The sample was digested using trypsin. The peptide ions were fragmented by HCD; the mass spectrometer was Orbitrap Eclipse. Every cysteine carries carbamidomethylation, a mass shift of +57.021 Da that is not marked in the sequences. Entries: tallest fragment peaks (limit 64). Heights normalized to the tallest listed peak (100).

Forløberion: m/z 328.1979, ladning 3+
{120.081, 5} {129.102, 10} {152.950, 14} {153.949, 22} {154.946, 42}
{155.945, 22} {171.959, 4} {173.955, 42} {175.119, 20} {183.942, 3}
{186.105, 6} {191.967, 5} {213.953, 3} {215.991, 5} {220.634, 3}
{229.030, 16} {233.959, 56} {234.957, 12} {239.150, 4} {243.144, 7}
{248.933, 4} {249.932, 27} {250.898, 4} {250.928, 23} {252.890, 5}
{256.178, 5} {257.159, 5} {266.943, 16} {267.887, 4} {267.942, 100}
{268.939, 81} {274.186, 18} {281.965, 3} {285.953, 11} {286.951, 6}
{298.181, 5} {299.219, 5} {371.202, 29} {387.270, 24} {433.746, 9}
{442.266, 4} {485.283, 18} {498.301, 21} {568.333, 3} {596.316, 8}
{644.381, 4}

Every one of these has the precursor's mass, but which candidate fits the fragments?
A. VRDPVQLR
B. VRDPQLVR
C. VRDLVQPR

(B)

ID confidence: confident
Fragment matches:
  175.119 y1
  274.186 y2
  387.270 y3
  442.266 y7^2
  256.178 b2
  371.202 b3
  186.105 b3^2
  596.316 b5
  257.159 y2-17
  498.301 y4-17
  298.181 y5-17^2
  433.746 y7-17^2
  239.150 b2-17
  120.081 b2-17^2